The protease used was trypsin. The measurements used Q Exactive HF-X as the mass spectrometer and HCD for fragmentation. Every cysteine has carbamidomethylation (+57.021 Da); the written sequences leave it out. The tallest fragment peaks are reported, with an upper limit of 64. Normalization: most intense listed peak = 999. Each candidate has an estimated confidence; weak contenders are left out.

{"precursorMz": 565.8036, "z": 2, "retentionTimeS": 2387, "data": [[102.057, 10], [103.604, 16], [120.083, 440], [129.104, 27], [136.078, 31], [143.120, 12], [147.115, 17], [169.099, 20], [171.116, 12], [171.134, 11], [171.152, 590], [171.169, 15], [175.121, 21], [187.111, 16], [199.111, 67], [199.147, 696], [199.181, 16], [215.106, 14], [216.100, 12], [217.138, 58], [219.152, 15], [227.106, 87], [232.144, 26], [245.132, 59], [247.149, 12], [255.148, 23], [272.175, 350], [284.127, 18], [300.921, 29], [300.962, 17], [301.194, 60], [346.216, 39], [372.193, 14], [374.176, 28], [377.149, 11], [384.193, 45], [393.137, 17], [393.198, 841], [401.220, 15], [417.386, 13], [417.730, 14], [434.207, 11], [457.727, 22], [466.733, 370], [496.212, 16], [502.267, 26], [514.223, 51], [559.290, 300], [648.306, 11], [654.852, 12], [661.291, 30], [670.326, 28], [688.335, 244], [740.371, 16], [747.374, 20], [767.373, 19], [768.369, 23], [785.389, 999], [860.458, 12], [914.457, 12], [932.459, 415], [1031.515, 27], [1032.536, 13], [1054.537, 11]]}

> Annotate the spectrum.
y1 +R (175.121); y2 +P (272.175); y3 +E (401.220); y4 +T (502.267); y5 +G (559.290); y6 +E (688.335); y7 +P (785.389); y7++ (393.198); y8 +F (932.459); y8++ (466.733); b2 +VV (199.147); b3 +F (346.216); y2-NH3 (255.148); y3-NH3 (384.193); y6-H2O (670.326); y7-H2O (767.373); y7-NH3 (768.369); y8-H2O (914.457); y8-H2O++ (457.727); a2 (171.152); internal PE-CO (199.111); internal FP-CO (217.138); internal VF-CO (219.152); internal PE (227.106); internal FP (245.132); internal VF (247.149); internal PEG (284.127); internal FPE (374.176); internal PEGTE (514.223); immonium E (102.057); immonium F (120.083)

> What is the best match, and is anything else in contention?
* VVFPEGTEPR [99%]

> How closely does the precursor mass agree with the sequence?
The mass error is +14.0 ppm, as the calculated m/z is 565.7957.

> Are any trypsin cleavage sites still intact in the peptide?
None were missed.

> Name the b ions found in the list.
b2 and b3.

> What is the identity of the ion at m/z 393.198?
What appears at m/z 393.198 is y7++, namely the last 7 residues (PEGTEPR), charge 2+.